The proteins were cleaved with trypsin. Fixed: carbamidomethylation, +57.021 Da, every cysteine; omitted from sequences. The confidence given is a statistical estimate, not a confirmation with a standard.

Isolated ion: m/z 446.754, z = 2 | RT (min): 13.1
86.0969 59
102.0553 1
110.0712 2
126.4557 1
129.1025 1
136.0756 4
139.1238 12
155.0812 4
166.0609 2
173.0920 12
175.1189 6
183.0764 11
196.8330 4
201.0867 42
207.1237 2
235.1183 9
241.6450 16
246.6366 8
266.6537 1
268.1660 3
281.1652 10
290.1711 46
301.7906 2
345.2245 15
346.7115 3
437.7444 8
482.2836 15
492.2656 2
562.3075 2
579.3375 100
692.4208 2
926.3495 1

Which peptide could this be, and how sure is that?
EAIPHGLR, 99%

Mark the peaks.
86.0969  immonium L/I
102.0553  a1
110.0712  immonium H
173.0920  a2
175.1189  y1
183.0764  b2-H2O
201.0867  b2
207.1237  PH-CO internal
235.1183  PH internal
241.6450  y4 2+
290.1711  y5 2+
345.2245  y3
346.7115  y6 2+
437.7444  precursor-H2O 2+
482.2836  y4
562.3075  y5-NH3
579.3375  y5
692.4208  y6

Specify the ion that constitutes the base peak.
What appears at m/z 579.3375 is y5, namely the last 5 residues (PHGLR), charge 1+.

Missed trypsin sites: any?
None.